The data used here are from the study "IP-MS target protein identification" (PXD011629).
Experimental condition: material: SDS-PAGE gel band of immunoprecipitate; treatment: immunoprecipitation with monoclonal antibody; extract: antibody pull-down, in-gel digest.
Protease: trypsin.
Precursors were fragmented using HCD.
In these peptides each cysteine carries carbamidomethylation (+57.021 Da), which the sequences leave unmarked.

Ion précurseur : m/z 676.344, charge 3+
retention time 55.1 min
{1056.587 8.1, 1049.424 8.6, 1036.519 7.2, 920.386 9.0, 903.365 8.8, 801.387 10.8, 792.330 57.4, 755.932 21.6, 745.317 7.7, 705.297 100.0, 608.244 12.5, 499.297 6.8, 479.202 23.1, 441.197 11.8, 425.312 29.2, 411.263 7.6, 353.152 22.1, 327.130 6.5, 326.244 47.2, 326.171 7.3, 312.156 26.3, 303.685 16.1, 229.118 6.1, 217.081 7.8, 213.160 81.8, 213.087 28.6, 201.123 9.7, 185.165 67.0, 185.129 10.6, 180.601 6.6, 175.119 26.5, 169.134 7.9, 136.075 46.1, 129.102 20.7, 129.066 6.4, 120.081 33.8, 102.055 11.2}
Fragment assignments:
- imm(E), 102.055
- y1+, 175.119
- a2+, 185.165
- internal VE-CO, 201.123
- internal PD, 213.087
- b2+, 213.160
- internal ES, 217.081
- internal VE, 229.118
- internal PDV, 312.156
- internal LPD, 326.171
- b3+, 326.244
- y6++, 353.152
- b4+, 425.312
- internal PDVE, 441.197
- y4+, 479.202
- y5+, 608.244
- y6+, 705.297
- y13++, 745.317
- y7+, 792.330
- y8-NH3+, 903.365
- y8+, 920.386
- y9+, 1049.424
Plausible peptides:
* LVLVLPDVEEQSPESCGR (secure, 99%)
Modifications: only the fixed ones
Molecular formula: C86H143N23O31S
Theoretical neutral mass: 2026.0041 Da
Explained intensity: 74%
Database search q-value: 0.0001
Measured neutral mass: 2026.010 Da
Order taken from the database: L1-V2, P6-E9, S15-G17